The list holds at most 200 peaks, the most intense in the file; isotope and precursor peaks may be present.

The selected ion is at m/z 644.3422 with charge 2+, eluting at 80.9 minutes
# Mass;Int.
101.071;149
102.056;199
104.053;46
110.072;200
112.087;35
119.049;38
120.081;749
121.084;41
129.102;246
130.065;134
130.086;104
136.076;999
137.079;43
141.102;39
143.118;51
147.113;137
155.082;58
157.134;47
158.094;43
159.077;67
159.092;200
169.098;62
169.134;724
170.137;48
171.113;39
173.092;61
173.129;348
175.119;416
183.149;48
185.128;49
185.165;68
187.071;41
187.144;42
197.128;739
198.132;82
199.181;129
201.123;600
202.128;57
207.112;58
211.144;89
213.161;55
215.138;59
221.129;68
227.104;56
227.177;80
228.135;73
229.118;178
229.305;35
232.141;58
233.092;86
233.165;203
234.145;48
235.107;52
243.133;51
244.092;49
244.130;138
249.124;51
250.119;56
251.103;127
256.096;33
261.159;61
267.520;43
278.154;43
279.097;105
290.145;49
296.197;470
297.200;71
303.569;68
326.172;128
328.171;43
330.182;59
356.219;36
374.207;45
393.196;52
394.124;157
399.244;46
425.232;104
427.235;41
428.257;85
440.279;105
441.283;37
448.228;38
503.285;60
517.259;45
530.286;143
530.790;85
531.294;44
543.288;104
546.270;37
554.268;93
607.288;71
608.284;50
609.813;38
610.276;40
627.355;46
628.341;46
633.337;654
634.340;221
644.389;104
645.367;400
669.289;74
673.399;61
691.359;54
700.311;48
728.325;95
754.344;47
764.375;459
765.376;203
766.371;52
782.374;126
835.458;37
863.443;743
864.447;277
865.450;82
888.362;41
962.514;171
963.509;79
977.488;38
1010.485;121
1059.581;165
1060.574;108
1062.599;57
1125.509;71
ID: DLPVVMPVFDR (confidence 99%)
Modified residues: none | Elemental formula: C59H94N14O16S | Share of listed intensity explained: 38% | Backbone bonds with an ion: 7 of 10 | Source protein: Phosphodiesterase (PDE8A, A0A3Q1M3R2) | Species: Bos taurus | Measured neutral mass: 1286.670 Da | Order taken from the database: D1-L2, P7-F9
Fragment annotation:
m/z 104.053: immonium M
m/z 112.087: immonium R-NH3
m/z 120.081: immonium F
m/z 121.084: immonium F M+1
m/z 158.094: y1-NH3+
m/z 175.119: y1+
m/z 201.123: a2+
m/z 202.128: a2+ M+1
m/z 229.118: b2+
m/z 290.145: y2+
m/z 296.197: int(PVV)
m/z 297.200: int(PVV) M+1
m/z 326.172: b3+
m/z 328.171: int(VMP)
m/z 330.182: int(VVM)
m/z 427.235: int(PVVM)
m/z 530.286: y9++
m/z 530.790: y9++ M+1
m/z 531.294: y9++ M+2
m/z 633.337: y5+
m/z 634.340: y5+ M+1
m/z 764.375: y6+
m/z 765.376: y6+ M+1
m/z 863.443: y7+
m/z 864.447: y7+ M+1
m/z 865.450: y7+ M+2
m/z 962.514: y8+
m/z 963.509: y8+ M+1
Looks chimeric with: YDDLIDEFMK (2+, m/z 644.79): y1+ 147.113, y2+ 278.154, b2+ 279.097, b3+ 394.124, y4+ 554.268, y5+ 669.289, y6+ 782.374, y8+ 1010.485, y9+ 1125.509

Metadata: Sampled organism(s): Bos taurus. The sample: strain: German Holstein; material: kidney cortex and medulla; medium: total mixed ration, 15% crude protein. enzyme=trypsin. These spectra were measured on Q Exactive HF.